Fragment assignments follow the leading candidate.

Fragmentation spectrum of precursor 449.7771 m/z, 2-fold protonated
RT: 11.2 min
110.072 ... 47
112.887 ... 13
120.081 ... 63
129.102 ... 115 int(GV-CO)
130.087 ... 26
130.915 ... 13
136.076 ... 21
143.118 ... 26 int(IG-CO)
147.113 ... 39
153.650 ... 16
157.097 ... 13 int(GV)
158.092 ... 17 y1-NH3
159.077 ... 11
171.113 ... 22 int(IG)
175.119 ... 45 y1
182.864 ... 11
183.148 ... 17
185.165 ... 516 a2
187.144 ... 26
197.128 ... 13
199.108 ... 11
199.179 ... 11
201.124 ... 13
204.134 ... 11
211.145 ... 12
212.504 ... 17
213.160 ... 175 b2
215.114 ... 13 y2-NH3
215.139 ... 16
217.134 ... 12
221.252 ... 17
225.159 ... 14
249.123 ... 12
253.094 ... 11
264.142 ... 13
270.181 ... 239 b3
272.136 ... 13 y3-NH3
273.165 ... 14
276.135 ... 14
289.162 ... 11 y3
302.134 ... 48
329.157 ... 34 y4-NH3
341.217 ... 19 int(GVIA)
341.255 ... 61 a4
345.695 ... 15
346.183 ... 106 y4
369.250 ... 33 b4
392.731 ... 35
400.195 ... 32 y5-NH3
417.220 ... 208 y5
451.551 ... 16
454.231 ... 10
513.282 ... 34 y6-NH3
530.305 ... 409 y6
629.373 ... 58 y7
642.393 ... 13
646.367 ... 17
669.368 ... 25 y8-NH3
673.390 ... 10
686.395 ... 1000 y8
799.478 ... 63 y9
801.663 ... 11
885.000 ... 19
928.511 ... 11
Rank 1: VIGVIAGGGR - 0.99
Theoretical neutral mass: 897.5396 Da; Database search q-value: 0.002; Taxon: Saccharomyces cerevisiae; Measured neutral mass: 897.540 Da; Termini: one end was not made by the enzyme

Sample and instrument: The sample originates from Saccharomyces cerevisiae. enzyme=trypsin. Mass spectrometer Q Exactive HF, fragmentation HCD.